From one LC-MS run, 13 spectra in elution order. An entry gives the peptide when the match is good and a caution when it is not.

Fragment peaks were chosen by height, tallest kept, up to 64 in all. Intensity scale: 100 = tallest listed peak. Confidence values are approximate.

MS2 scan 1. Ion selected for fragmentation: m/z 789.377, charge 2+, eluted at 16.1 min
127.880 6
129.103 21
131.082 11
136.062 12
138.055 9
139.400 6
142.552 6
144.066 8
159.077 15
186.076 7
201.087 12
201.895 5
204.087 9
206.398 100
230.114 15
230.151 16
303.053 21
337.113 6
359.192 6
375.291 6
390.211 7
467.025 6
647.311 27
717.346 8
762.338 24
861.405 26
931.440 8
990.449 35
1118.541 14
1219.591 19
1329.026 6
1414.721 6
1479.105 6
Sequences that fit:
- SAAETKEVDQESQR (confident)
From protein: Beta-1,3-galactosyltransferase 5 (B3GALT5, Q9Y2C3); Protein's organism: Homo sapiens
Ion assignments: {"990.45": "y8", "647.31": "y5", "861.41": "y7", "762.34": "y6", "1219.59": "y10", "230.15": "internal TK", "230.11": "b3", "159.08": "b2", "1118.54": "y9", "201.09": "internal AE", "131.08": "a2", "717.35": "b7", "931.44": "b9", "390.21": "y3", "359.19": "internal ETK"}

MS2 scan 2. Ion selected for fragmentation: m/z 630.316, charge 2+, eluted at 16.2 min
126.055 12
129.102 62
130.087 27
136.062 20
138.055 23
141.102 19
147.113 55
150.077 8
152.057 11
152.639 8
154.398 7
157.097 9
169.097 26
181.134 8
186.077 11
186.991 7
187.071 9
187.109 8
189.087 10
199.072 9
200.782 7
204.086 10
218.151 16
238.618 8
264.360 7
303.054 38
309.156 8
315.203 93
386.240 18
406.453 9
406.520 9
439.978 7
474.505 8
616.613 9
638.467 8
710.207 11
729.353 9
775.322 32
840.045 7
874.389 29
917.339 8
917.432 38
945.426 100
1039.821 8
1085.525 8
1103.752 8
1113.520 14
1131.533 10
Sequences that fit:
- SESRADEVAPAK (probable)
From protein: ATP-citrate synthase (ACLY, P53396); Protein's organism: Homo sapiens
Ion assignments: {"945.43": "b9", "315.20": "y3", "129.10": "y1-H2O", "147.11": "y1", "917.43": "a9", "775.32": "b7", "874.39": "b8", "130.09": "y1-NH3", "169.10": "internal AP", "141.10": "internal AP-CO", "386.24": "y4", "218.15": "y2", "1113.52": "b11", "189.09": "a2", "187.07": "internal AD", "199.07": "b2-H2O", "1085.53": "a11"}

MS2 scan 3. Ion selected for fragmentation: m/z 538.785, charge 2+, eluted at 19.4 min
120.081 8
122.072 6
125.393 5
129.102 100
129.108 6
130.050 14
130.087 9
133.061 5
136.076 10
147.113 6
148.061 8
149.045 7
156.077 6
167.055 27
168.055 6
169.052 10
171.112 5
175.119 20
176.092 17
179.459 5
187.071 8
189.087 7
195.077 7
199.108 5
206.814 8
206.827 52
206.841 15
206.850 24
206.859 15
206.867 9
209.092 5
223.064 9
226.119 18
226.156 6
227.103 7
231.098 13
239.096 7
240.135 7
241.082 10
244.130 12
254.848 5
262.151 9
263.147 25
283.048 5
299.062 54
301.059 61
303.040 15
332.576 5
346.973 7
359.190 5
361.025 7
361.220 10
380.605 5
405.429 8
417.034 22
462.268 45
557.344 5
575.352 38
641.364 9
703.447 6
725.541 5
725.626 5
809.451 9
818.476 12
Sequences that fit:
- EEDKLTVSR (confident)
From protein: ATP synthase F(1) complex subunit beta, mitochondrial (ATP5F1B, P06576); Protein's organism: Homo sapiens
Ion assignments: {"462.27": "y4", "575.35": "y5", "175.12": "y1", "231.10": "a2", "818.48": "y7", "361.22": "y3", "241.08": "b2-H2O", "262.15": "y2", "703.45": "y6", "557.34": "y5-H2O"}

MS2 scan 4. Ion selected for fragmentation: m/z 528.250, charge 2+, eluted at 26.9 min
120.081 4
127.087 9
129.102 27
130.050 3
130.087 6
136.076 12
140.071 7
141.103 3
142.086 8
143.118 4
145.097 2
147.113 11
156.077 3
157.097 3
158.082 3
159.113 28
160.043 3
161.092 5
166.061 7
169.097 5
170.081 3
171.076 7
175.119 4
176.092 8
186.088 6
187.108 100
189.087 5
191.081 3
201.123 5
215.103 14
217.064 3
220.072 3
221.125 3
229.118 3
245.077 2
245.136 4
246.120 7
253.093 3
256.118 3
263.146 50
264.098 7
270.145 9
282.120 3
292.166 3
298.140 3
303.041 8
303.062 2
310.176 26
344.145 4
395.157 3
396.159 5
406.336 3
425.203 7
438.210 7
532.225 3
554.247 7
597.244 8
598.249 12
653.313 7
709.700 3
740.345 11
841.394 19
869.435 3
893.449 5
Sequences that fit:
- DVTSVEDYK (confident)
From protein: T-complex protein 1 subunit epsilon (CCT5, P48643); Protein's organism: Homo sapiens
Ion assignments: {"187.11": "a2", "129.10": "y1-H2O", "310.18": "y2", "841.39": "y7", "215.10": "b2", "136.08": "imm(Y)", "147.11": "y1", "740.35": "y6", "653.31": "y5", "554.25": "y4", "425.20": "y3", "171.08": "internal TS-H2O", "130.09": "y1-NH3", "189.09": "internal TS", "201.12": "internal VT", "161.09": "internal TS-CO", "344.15": "internal VED", "298.14": "b3-H2O", "229.12": "internal VE", "292.17": "y2-H2O", "245.08": "internal ED"}

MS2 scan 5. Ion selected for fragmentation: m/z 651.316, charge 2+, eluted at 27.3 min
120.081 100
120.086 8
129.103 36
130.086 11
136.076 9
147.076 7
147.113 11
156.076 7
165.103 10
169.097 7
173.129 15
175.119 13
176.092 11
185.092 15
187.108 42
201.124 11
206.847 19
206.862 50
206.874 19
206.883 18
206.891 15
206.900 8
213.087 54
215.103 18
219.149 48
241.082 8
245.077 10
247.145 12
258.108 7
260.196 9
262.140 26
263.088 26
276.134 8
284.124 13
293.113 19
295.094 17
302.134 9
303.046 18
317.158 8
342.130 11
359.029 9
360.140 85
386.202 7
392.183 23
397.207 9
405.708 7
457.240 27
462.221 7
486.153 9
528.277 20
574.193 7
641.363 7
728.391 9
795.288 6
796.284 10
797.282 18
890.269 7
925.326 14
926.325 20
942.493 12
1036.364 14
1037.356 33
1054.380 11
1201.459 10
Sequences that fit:
- DVSLAKADAAPDE (possible)
Ion assignments: {"360.14": "y3", "187.11": "a2", "263.09": "y2", "215.10": "b2", "284.12": "b3-H2O", "942.49": "b10", "342.13": "y3-H2O", "245.08": "y2-H2O", "302.13": "b3", "397.21": "b4-H2O", "258.11": "internal ADA", "386.20": "internal AKAD"}

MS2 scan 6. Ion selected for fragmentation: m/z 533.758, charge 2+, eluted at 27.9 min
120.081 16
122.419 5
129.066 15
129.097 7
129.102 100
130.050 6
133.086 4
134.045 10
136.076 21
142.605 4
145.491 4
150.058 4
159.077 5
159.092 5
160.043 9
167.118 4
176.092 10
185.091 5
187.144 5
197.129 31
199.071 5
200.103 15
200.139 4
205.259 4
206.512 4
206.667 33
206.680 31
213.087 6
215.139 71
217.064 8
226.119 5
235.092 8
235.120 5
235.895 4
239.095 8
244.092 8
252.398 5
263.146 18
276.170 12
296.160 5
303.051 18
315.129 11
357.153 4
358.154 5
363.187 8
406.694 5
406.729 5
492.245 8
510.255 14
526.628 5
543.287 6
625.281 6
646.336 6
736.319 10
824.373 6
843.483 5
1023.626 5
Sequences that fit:
- EIAQDFKTD (probable)
Ion assignments: {"215.14": "a2", "120.08": "imm(F)", "510.26": "y4", "315.13": "internal AQD", "134.05": "y1", "736.32": "y6-NH3", "235.09": "y2", "492.25": "y4-H2O", "363.19": "y3", "625.28": "y5", "824.37": "y7", "296.16": "b3-H2O"}

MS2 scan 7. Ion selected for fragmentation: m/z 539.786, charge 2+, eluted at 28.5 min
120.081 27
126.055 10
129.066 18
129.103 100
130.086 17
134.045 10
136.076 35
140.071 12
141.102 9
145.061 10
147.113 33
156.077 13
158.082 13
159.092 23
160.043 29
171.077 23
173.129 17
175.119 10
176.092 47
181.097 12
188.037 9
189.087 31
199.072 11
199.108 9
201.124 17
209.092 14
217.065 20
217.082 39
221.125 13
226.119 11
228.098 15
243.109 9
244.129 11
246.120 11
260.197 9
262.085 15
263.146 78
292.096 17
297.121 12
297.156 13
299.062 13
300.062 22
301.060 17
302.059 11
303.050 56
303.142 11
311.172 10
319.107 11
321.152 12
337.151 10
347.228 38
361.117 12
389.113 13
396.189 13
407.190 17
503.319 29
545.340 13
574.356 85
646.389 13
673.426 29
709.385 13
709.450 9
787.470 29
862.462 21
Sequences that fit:
- SGM[Oxidation]NVAGVSLK (confident)
From protein: L-lactate dehydrogenase A chain (LDHA, P00338); Protein's organism: Homo sapiens
Ion assignments: {"129.10": "y1-H2O", "574.36": "y6", "347.23": "y3", "147.11": "y1", "787.47": "y8", "503.32": "y5", "673.43": "y7", "130.09": "y1-NH3", "292.10": "b3", "228.10": "b3-CH4SO", "389.11": "b4-NH3", "319.11": "internal GM[Oxidation]N", "226.12": "internal GVS-H2O", "244.13": "internal GVS", "145.06": "b2", "260.20": "y2"}

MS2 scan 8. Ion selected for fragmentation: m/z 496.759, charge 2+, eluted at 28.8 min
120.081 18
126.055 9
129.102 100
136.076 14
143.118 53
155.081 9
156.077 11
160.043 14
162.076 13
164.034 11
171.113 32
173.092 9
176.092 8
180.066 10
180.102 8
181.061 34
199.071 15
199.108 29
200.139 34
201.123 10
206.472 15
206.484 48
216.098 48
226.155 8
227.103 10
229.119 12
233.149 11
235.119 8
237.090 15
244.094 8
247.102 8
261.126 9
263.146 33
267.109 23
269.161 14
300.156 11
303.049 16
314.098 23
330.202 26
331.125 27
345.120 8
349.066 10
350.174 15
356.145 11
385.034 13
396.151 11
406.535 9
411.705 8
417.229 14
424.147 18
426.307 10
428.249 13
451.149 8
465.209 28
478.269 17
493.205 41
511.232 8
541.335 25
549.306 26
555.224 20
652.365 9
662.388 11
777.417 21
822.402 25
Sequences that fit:
- SQDLAKIM[Oxidation]A (confident)
From protein: Keratin, type I cytoskeletal 18 (KRT18, P05783); Protein's organism: Homo sapiens
Ion assignments: {"216.10": "b2", "331.13": "b3", "549.31": "y5", "314.10": "b3-NH3", "777.42": "y7", "478.27": "y4", "199.07": "b2-NH3", "237.09": "y2", "350.17": "y3", "662.39": "y6", "173.09": "y2-CH4SO"}

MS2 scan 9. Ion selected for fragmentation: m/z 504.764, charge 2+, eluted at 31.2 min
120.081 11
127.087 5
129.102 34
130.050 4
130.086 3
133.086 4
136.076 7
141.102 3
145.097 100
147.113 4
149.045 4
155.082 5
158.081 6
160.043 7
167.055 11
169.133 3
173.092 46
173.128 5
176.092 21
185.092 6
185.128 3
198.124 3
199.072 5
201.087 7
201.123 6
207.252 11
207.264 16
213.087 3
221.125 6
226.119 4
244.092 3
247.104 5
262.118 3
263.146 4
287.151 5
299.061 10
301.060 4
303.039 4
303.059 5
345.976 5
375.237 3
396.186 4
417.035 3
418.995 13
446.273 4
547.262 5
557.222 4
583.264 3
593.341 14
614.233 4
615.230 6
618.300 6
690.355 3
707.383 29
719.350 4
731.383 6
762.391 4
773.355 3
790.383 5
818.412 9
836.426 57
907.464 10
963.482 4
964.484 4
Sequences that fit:
- TAENFRALS (probable)
Ion assignments: {"145.10": "a2", "836.43": "y7", "173.09": "b2", "707.38": "y6", "593.34": "y5", "120.08": "imm(F)", "907.46": "y8", "818.41": "y7-H2O", "201.09": "internal AE", "201.12": "y2-H2O", "547.26": "internal ENFR", "790.38": "b7", "155.08": "b2-H2O", "762.39": "a7", "719.35": "b6", "446.27": "y4", "185.13": "internal AL", "262.12": "internal NF", "773.36": "b7-NH3", "244.09": "internal EN", "690.36": "y6-NH3"}

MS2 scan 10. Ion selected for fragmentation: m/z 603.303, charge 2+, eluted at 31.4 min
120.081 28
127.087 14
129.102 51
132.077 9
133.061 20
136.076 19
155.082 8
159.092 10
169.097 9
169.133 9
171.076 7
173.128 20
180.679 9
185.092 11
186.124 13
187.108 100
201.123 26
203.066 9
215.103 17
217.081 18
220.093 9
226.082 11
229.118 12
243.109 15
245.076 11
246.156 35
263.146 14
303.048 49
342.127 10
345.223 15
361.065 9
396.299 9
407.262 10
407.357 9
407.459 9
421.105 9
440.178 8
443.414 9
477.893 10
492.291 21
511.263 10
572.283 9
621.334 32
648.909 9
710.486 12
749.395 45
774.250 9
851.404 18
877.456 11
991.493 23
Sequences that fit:
- DVNQQEFVRA (confident)
From protein: Small ribosomal subunit protein eS19 (RPS19, P39019); Protein's organism: Homo sapiens
Ion assignments: {"187.11": "a2", "749.40": "y6", "246.16": "y2", "621.33": "y5", "120.08": "imm(F)", "991.49": "y8", "492.29": "y4", "215.10": "b2", "345.22": "y3", "877.46": "y7", "440.18": "b4-NH3"}

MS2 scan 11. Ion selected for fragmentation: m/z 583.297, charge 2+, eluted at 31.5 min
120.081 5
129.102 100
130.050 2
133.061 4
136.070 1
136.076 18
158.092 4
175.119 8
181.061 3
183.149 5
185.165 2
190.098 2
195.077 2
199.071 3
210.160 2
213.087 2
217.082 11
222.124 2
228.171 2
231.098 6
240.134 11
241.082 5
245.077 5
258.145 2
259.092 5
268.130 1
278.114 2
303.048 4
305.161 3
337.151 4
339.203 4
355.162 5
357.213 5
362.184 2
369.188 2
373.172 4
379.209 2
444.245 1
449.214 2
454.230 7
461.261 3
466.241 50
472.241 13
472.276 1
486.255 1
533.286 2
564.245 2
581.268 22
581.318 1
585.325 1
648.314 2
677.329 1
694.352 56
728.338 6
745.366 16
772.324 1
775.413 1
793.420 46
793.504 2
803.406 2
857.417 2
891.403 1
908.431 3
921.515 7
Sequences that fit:
- DEKVLDSGFR (confident)
From protein: Polymeric immunoglobulin receptor (PIGR, P01833); Protein's organism: Homo sapiens
Ion assignments: {"694.35": "y6", "466.24": "y4", "793.42": "y7", "581.27": "y5", "472.24": "b4", "217.08": "a2", "240.13": "internal EK-H2O", "175.12": "y1", "454.23": "b4-H2O", "921.52": "y8", "355.16": "b3-H2O", "357.21": "internal EKV", "120.08": "imm(F)", "245.08": "b2", "373.17": "b3", "158.09": "y1-NH3", "339.20": "internal EKV-H2O", "461.26": "y8 2+", "305.16": "y2-NH3", "449.21": "y4-NH3", "379.21": "y3", "258.15": "internal EK", "362.18": "y3-NH3", "564.25": "y5-NH3", "228.17": "internal KV", "444.25": "a4", "677.33": "y6-NH3", "585.33": "b5", "775.41": "y7-H2O"}

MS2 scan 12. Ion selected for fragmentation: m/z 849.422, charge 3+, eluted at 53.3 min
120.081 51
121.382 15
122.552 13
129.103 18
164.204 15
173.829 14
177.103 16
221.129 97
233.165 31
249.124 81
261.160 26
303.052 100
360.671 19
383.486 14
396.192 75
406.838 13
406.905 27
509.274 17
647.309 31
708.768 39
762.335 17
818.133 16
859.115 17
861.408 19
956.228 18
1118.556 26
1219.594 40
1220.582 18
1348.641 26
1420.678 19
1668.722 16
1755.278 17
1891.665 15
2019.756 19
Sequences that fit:
- TFFLLGTTSSAAETKEVDQESQR isolated at M+1 (probable)
From protein: Beta-1,3-galactosyltransferase 5 (B3GALT5, Q9Y2C3); Protein's organism: Homo sapiens
Ion assignments: {"221.13": "a2", "249.12": "b2", "396.19": "b3", "120.08": "imm(F)", "1219.59": "y10", "233.17": "internal FL-CO", "647.31": "y5", "261.16": "internal FL", "1348.64": "y11", "1118.56": "y9", "861.41": "y7", "762.34": "y6", "509.27": "b4"}

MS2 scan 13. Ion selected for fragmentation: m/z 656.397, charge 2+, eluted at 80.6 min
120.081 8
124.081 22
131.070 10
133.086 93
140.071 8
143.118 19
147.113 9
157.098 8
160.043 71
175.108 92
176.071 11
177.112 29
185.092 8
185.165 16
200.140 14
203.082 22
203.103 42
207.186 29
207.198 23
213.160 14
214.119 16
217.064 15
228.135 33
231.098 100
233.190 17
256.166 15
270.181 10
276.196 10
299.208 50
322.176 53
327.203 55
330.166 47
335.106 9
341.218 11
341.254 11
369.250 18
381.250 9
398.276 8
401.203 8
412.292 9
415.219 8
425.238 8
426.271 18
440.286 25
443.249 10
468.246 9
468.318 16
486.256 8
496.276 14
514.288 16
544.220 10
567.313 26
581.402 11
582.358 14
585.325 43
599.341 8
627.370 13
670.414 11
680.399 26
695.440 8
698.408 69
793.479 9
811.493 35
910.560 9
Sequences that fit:
- TEVLAALIVGGIVG (confident)
From protein: Syndecan-4 (SDC4, P31431); Protein's organism: Homo sapiens
Ion assignments: {"231.10": "b2", "175.11": "y2", "698.41": "b7", "327.20": "y4-H2O", "330.17": "b3", "585.33": "b6", "203.10": "a2", "811.49": "b8", "228.14": "internal GGI", "567.31": "b6-H2O", "680.40": "b7-H2O", "369.25": "internal LAAL", "214.12": "internal VGG", "514.29": "b5", "256.17": "internal LAA", "496.28": "b5-H2O", "670.41": "a7", "270.18": "y3-H2O", "443.25": "b4", "793.48": "b8-H2O", "910.56": "b9", "157.10": "y2-H2O", "425.24": "b4-H2O"}

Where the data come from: Species sampled: Homo sapiens. Recorded for this sample: material: organoid conditioned medium; treatment: forskolin; dose: 10 µM; time: 24 h secretion after 5 days differentiation; extract: 10 kDa filtrate, endogenous peptides. Digestion was done with trypsin. Peptides were fragmented with HCD and the spectra were recorded on Q Exactive HF.